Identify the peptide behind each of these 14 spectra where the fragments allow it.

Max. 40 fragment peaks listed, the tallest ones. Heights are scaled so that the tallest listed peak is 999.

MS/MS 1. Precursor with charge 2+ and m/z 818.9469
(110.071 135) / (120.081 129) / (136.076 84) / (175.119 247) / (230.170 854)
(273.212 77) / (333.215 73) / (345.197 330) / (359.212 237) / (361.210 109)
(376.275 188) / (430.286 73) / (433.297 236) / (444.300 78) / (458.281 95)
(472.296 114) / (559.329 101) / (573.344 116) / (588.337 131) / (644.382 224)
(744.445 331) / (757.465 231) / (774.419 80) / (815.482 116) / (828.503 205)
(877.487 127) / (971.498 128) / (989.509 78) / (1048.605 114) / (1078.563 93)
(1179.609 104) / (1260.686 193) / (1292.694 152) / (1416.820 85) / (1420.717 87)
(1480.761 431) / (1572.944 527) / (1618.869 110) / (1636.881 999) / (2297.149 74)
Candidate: (tmt)-DLTSQQSFLNVR
Chance of being right: 99%
Calculated mass: 1635.8783 Da
Error: +0.6 ppm
Share of listed intensity explained: 44%
Stretches of unproven order: S4-Q5, Q6-S7, F8-V11
Annotated peaks: 120.081 -> imm(F), 175.119 -> y1, 230.170 -> intact tag, 345.197 -> b1, 430.286 -> a2, 458.281 -> b2, 559.329 -> b3, 774.419 -> b5, 971.498 -> b7-18, 989.509 -> b7, 1078.563 -> y9, 1179.609 -> y10, 1292.694 -> y11, 1636.881 -> p

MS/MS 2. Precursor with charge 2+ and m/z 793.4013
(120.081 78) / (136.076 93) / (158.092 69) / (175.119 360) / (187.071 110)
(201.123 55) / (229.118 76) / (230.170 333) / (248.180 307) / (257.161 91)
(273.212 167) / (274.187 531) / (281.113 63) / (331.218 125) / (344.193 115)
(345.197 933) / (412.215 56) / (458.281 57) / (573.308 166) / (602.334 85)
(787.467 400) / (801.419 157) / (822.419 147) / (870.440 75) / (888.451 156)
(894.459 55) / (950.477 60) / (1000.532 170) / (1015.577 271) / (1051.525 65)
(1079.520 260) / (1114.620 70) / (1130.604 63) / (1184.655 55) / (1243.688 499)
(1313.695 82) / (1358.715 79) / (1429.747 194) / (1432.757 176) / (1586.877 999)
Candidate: (tmt)-TPSSYGAGELLDF
Chance of being right: 90%
Calculated mass: 1584.7874 Da
Error: +0.4 ppm
Share of listed intensity explained: 17%
Stretches of unproven order: P2-S4, Y5-G6, A7-G8, D12-F13
Annotated peaks: 120.081 -> imm(F), 136.076 -> imm(Y), 230.170 -> intact tag, 281.113 -> y2, 331.218 -> b1, 602.334 -> b4, 822.419 -> b6, 950.477 -> b8, 1051.525 -> a9, 1079.520 -> b9

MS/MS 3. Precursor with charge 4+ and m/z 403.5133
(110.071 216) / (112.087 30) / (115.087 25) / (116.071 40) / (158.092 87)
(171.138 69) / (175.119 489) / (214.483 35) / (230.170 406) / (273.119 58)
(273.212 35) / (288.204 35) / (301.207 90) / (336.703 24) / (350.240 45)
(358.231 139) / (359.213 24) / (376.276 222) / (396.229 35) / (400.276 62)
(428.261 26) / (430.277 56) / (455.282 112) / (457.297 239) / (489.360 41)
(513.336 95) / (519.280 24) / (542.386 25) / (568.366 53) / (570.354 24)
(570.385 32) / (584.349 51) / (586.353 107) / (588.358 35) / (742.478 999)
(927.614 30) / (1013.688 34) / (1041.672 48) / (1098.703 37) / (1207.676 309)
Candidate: (tmt)-AVGLNK(tmt)GHK(tmt)
Chance of being right: 99%
Calculated mass: 1610.0236 Da
Error: +0.3 ppm
Share of listed intensity explained: 33%
Stretches of unproven order: none
Annotated peaks: 110.071 -> imm(H), 230.170 -> intact tag, 273.212 -> a1, 301.207 -> b1, 376.276 -> y1, 400.276 -> b2, 457.297 -> b3, 513.336 -> y2, 542.386 -> a4, 570.354 -> y3, 570.385 -> b4, 927.614 -> y4, 1098.703 -> b7

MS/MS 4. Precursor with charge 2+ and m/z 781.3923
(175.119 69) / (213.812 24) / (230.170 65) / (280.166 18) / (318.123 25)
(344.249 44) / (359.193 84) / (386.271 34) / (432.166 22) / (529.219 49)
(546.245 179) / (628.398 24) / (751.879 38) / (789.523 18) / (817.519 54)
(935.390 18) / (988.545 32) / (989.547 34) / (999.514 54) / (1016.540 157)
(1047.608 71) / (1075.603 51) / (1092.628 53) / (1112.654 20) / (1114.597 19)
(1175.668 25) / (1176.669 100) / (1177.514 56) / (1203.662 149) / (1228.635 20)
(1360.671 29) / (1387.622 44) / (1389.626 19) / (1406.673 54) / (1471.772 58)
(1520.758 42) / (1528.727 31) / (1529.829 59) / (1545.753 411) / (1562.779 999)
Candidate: (tmt)-RLEC(cam)VEPNC(cam)R
Chance of being right: 80%
Annotated peaks: 175.119 -> y1, 230.170 -> intact tag, 318.123 -> y2-17, 386.271 -> b1, 432.166 -> y3-17, 529.219 -> y4-17, 546.245 -> y4, 628.398 -> b3, 988.545 -> a6, 989.547 -> a6 M+1, 999.514 -> b6-17, 1016.540 -> b6

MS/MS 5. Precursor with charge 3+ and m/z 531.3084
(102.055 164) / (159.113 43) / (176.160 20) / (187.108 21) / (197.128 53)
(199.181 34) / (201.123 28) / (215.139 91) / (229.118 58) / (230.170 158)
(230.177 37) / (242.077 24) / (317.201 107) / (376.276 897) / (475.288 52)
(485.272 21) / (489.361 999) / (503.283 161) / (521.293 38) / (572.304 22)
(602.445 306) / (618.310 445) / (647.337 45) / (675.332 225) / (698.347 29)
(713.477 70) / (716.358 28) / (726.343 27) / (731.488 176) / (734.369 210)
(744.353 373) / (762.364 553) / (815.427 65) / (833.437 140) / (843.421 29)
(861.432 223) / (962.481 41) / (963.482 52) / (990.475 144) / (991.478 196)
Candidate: (tmt)-SWN(deam)GSVEILK(tmt)
Chance of being right: 99%
Calculated mass: 1590.9023 Da
Error: +0.7 ppm
Share of listed intensity explained: 89%
Stretches of unproven order: none
Annotated peaks: 102.055 -> imm(E), 159.113 -> internal SV-28, 187.108 -> internal SV, 201.123 -> internal VE-28, 229.118 -> internal VE, 230.170 -> intact tag, 317.201 -> b1, 376.276 -> y1, 475.288 -> a2, 485.272 -> b2-18, 489.361 -> y2, 503.283 -> b2, 602.445 -> y3, 618.310 -> b3, 647.337 -> a4, 675.332 -> b4, 713.477 -> y4-18, 731.488 -> y4, 734.369 -> a5, 744.353 -> b5-18, 762.364 -> b5, 833.437 -> a6, 843.421 -> b6-18, 861.432 -> b6, 962.481 -> a7, 990.475 -> b7

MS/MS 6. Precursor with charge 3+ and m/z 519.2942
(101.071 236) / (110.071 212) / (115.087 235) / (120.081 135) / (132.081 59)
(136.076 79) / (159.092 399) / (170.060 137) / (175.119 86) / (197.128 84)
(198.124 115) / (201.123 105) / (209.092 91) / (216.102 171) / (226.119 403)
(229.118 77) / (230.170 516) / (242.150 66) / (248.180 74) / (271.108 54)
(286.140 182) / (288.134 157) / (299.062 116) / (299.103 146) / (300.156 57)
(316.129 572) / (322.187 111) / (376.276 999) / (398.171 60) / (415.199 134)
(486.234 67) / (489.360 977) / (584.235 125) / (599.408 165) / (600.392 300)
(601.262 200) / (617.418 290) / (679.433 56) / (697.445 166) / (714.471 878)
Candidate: WEVADLQPQLK(tmt)
Chance of being right: 99%
Calculated mass: 1554.8609 Da
Error: -0.1 ppm
Share of listed intensity explained: 78%
Stretches of unproven order: W1-E2, L6-Q7
Annotated peaks: 101.071 -> imm(Q), 159.092 -> imm(W), 198.124 -> internal QP-28, 201.123 -> internal EV-28, 226.119 -> internal QP, 229.118 -> internal EV, 230.170 -> intact tag, 242.150 -> internal LQ, 286.140 -> internal VAD, 288.134 -> a2, 300.156 -> internal EVA, 316.129 -> b2, 376.276 -> y1, 415.199 -> b3, 486.234 -> b4, 489.360 -> y2, 599.408 -> y3-18, 600.392 -> y3-17, 601.262 -> b5, 617.418 -> y3, 697.445 -> y4-17, 714.471 -> y4

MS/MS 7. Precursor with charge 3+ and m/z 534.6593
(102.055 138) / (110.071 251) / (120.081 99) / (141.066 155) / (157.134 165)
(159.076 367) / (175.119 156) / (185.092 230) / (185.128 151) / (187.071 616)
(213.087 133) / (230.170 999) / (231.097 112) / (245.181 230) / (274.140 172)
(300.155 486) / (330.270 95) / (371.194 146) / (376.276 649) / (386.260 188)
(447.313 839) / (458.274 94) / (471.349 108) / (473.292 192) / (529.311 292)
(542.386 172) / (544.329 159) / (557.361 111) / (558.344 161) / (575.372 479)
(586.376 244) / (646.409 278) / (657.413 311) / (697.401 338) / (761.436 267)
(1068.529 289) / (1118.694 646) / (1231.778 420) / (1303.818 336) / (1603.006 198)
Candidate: GELALK(tmt)DAQAK(tmt)
Chance of being right: 99%
Calculated mass: 1600.9554 Da
Error: +0.4 ppm
Share of listed intensity explained: 71%
Stretches of unproven order: G1-E2
Annotated peaks: 102.055 -> imm(E), 157.134 -> internal LA-28, 159.076 -> a2, 185.128 -> internal LA, 187.071 -> b2, 230.170 -> intact tag, 300.155 -> b3, 371.194 -> b4, 376.276 -> y1, 447.313 -> y2, 471.349 -> internal LK(tmt), 473.292 -> internal K(tmt)D, 542.386 -> internal ALK(tmt), 544.329 -> internal K(tmt)DA, 557.361 -> y3-18, 558.344 -> y3-17, 575.372 -> y3, 586.376 -> internal LK(tmt)D, 646.409 -> y4, 657.413 -> internal ALK(tmt)D, 761.436 -> y5, 1118.694 -> y6, 1231.778 -> y7

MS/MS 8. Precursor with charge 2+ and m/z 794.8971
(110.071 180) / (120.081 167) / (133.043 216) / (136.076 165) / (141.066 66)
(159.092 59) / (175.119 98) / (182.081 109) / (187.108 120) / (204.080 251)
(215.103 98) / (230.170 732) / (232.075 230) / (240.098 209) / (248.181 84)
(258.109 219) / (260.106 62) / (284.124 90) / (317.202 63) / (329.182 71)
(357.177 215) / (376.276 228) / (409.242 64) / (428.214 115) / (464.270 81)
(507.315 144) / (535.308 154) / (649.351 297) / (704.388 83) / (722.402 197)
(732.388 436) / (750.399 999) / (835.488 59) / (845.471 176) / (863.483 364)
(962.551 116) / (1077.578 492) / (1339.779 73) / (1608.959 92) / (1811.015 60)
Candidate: (tmt)-SFANTLVDVC(cam)AY
Chance of being right: 99%
Calculated mass: 1587.7806 Da
Error: -0.6 ppm
Share of listed intensity explained: 75%
Stretches of unproven order: V9-A11
Annotated peaks: 120.081 -> imm(F), 133.043 -> imm(C(cam)), 136.076 -> imm(Y), 182.081 -> y1, 187.108 -> internal VD-28, 204.080 -> internal C(cam)A-28, 215.103 -> internal VD, 230.170 -> intact tag, 232.075 -> internal C(cam)A, 260.106 -> internal VC(cam), 317.202 -> b1, 329.182 -> internal NTL, 464.270 -> b2, 507.315 -> a3, 535.308 -> b3, 649.351 -> b4, 722.402 -> a5, 732.388 -> b5-18, 750.399 -> b5, 835.488 -> a6, 845.471 -> b6-18, 863.483 -> b6, 962.551 -> b7, 1077.578 -> b8

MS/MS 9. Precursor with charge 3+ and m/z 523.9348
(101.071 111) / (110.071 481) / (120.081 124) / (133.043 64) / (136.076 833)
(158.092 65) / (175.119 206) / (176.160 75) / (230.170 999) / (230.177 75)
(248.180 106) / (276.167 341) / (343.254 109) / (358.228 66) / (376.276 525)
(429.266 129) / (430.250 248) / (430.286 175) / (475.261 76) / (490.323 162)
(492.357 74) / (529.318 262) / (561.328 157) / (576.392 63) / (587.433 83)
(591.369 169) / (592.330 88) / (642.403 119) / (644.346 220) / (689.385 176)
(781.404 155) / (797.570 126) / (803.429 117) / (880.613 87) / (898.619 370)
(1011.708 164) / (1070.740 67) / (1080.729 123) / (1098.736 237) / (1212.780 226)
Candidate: (tmt)-GAAYTC(cam)LEAATGR
Chance of being right: 75%
Annotated peaks: 133.043 -> imm(C(cam)), 136.076 -> imm(Y), 158.092 -> y1-17, 175.119 -> y1, 230.170 -> intact tag, 358.228 -> b2, 429.266 -> b3, 475.261 -> y5, 592.330 -> b4

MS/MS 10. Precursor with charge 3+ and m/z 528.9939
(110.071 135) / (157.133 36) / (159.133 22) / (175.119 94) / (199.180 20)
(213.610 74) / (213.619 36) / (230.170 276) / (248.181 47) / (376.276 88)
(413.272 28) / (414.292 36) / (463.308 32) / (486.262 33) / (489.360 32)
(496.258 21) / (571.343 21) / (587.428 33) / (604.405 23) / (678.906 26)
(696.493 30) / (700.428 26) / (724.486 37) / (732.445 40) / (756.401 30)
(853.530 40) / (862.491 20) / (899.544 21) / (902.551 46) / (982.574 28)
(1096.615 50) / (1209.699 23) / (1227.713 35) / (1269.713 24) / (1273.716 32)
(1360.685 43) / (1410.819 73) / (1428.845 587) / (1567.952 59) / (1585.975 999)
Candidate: (tmt)-K(tmt)HEENLK(tmt)
Chance of being right: 90%
Calculated mass: 1583.9604 Da
Error: -0.3 ppm
Share of listed intensity explained: 24%
Stretches of unproven order: none
Annotated peaks: 110.071 -> imm(H), 230.170 -> intact tag, 376.276 -> y1, 489.360 -> y2, 587.428 -> b1, 696.493 -> a2, 724.486 -> b2, 732.445 -> y4, 853.530 -> b3, 982.574 -> b4, 1096.615 -> b5, 1209.699 -> b6

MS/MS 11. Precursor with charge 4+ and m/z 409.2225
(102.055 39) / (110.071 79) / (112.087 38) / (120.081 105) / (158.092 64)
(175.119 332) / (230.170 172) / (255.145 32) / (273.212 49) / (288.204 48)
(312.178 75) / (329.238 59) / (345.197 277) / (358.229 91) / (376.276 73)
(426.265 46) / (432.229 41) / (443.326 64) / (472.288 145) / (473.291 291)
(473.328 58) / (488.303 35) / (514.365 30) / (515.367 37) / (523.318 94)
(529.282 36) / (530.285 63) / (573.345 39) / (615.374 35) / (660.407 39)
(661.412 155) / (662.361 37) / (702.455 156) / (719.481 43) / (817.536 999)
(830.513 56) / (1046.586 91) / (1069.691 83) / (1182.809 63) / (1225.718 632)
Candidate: (tmt)-K(tmt)DQTDFEHR
Chance of being right: 99%
Calculated mass: 1632.8626 Da
Error: -1.0 ppm
Share of listed intensity explained: 25%
Stretches of unproven order: K1-D2, T4-D5, F6-E7
Annotated peaks: 102.055 -> imm(E), 110.071 -> imm(H), 112.087 -> imm(R-17), 120.081 -> imm(F), 158.092 -> y1-17, 175.119 -> y1, 230.170 -> intact tag, 312.178 -> y2, 702.455 -> b2, 830.513 -> b3, 1046.586 -> b5

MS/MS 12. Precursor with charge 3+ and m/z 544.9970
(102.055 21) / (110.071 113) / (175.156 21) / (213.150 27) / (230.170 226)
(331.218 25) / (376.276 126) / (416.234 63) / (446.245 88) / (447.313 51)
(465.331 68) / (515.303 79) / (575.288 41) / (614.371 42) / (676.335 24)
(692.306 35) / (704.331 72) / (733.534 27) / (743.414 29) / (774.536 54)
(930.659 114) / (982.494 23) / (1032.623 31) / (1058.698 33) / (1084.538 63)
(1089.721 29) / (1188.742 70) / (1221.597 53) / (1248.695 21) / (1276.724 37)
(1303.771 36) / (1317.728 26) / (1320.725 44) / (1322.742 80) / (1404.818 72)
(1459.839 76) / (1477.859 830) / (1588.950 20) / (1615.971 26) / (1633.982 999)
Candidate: (tmt)-TDEEPVK(tmt)K(tmt)
Chance of being right: 90%
Calculated mass: 1631.9703 Da
Error: -0.7 ppm
Share of listed intensity explained: 19%
Stretches of unproven order: P5-V6
Annotated peaks: 102.055 -> imm(E), 230.170 -> intact tag, 331.218 -> b1, 376.276 -> y1, 446.245 -> b2, 465.331 -> y4^2, 575.288 -> b3, 676.335 -> a4, 704.331 -> b4, 733.534 -> y2, 1058.698 -> y5

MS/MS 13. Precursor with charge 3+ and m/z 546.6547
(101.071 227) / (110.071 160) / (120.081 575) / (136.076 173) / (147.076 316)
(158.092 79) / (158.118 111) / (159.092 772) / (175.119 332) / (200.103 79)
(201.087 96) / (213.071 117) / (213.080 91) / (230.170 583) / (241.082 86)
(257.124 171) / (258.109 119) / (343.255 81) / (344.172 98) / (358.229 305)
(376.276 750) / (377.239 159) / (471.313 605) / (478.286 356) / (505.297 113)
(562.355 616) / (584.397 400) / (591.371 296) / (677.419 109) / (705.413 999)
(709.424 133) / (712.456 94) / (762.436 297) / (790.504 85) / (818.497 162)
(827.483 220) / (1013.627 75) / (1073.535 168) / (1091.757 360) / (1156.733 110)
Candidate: (tmt)-QLLQDTFWK(tmt) selected as M+1
Chance of being right: 99%
Calculated mass: 1635.9390 Da
Share of listed intensity explained: 49%
Stretches of unproven order: none
Annotated peaks: 101.071 -> imm(Q), 120.081 -> imm(F), 159.092 -> imm(W), 230.170 -> intact tag, 358.229 -> b1, 376.276 -> y1, 471.313 -> b2, 562.355 -> y2, 584.397 -> b3, 709.424 -> y3, 712.456 -> b4, 827.483 -> b5

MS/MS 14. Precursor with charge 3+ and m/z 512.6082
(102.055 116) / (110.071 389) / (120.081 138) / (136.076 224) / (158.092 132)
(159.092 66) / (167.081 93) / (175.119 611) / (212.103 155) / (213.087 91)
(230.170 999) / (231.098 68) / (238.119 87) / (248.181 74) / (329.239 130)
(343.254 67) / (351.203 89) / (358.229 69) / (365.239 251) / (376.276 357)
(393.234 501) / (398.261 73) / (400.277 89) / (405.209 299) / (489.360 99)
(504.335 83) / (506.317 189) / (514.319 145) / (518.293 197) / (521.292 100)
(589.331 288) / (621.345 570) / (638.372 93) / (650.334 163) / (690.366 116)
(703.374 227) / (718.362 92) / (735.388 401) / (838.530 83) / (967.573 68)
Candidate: (tmt)-YLDNPNALTER selected as M+1
Chance of being right: 99%
Calculated mass: 1533.7990 Da
Share of listed intensity explained: 67%
Stretches of unproven order: T9-E10
Annotated peaks: 102.055 -> imm(E), 136.076 -> imm(Y), 158.092 -> y1-17, 175.119 -> y1, 212.103 -> internal NP, 213.087 -> internal TE-18, 230.170 -> intact tag, 231.098 -> internal TE, 365.239 -> a1, 393.234 -> b1, 405.209 -> y3, 506.317 -> b2, 518.293 -> y4, 589.331 -> y5, 621.345 -> b3, 703.374 -> y6, 718.362 -> b4-17, 735.388 -> b4

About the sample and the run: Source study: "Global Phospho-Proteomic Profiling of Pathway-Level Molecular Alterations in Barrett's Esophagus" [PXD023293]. The sample was sourced from Homo sapiens. Protease: trypsin. Which instrument? Q Exactive HF-X. Peaks come from MaxQuant's processed lists, in which most multiply charged fragments are given as 1+.